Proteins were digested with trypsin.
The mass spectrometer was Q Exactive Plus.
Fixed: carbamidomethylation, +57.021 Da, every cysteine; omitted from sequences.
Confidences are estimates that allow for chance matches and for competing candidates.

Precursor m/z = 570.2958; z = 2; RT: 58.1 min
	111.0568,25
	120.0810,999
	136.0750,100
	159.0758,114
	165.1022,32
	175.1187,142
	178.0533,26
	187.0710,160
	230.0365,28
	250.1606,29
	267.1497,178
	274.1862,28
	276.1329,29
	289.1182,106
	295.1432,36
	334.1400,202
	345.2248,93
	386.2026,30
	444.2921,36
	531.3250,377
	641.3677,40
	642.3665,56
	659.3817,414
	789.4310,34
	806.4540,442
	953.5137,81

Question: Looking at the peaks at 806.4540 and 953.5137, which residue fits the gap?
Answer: The gap is 147.0597, which matches phenylalanine (F), residue mass 147.0684.

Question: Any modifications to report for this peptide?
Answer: No reportable modification.

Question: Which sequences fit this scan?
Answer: DAFFQSVAVR, confident, 99%

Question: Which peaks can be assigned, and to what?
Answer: 175.1187 is y1; 274.1862 is y2; 345.2248 is y3; 444.2921 is y4; 531.3250 is y5; 659.3817 is y6; 806.4540 is y7; 953.5137 is y8; 187.0710 is b2; 334.1400 is b3; 641.3677 is y6-H2O; 789.4310 is y7-NH3; 159.0758 is a2; 267.1497 is internal FF-CO; 276.1329 is internal FQ; 295.1432 is internal FF; 386.2026 is internal QSVA; 120.0810 is F immonium

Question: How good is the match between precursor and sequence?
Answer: Error -0.1 ppm vs. calculated m/z 570.2958.

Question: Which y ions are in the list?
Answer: y1, y2, y3, y4, y5, y6, y7 and y8.

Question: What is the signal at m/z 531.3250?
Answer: That's y5 at m/z 531.3250, in other words the last 5 residues (SVAVR), charge 1+.

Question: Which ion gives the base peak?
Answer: That peak, m/z 120.0810, is F immonium: the immonium ion of phenylalanine.